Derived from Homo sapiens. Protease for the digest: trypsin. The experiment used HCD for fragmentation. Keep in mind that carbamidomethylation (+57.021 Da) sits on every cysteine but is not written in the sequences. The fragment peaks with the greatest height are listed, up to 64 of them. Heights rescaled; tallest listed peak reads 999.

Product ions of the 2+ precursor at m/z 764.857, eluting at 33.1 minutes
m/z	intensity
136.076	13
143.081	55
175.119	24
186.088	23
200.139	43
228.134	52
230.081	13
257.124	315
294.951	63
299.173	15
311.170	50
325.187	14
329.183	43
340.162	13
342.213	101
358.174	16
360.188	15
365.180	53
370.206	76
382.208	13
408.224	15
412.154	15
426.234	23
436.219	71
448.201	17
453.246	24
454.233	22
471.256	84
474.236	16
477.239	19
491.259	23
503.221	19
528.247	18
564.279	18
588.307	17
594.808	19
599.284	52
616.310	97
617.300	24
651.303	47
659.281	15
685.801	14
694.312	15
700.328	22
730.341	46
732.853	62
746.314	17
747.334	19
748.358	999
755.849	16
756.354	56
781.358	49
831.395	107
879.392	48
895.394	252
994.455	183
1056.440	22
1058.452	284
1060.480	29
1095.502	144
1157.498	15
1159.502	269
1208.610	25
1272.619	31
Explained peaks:
* 136.076 = imm. Y
* 143.081 = b2
* 175.119 = y1
* 186.088 = int(AN)
* 200.139 = int(NL-CO)
* 228.134 = int(NL)
* 257.124 = b3
* 299.173 = int(ANL)
* 311.170 = int(NLT-H2O)
* 329.183 = int(NLT)
* 342.213 = a4
* 370.206 = b4
* 412.154 = int(TYM[Oxidation])
* 448.201 = y9++
* 453.246 = b5-H2O
* 454.233 = b5-NH3
* 471.256 = b5
* 477.239 = y5
* 564.279 = y6
* 616.310 = b6-H2O
* 617.300 = b6-NH3
* 651.303 = y7
* 730.341 = y8-H2O
* 732.853 = p-CH4SO++
* 748.358 = y8
* 755.849 = p-H2O++
* 781.358 = b7
* 831.395 = y9-CH4SO
* 895.394 = y9
* 994.455 = y10-CH4SO
* 1058.452 = y10
* 1095.502 = y11-CH4SO
* 1159.502 = y11
Suggested sequence: AANLTYM[Oxidation]PSSSGSAR
Reliability: very high, 99%
Modifications: oxidation on M7
Chemical formula: C62H101N19O24S
Monoisotopic mass: 1527.6988 Da
Matched intensity: 82%
Bond coverage: 10 of 14
Protein: Dual specificity protein phosphatase 10 (DUSP10, Q9Y6W6)
Residues: 55-69
Taxon: Homo sapiens
Order taken from the database: S11-A14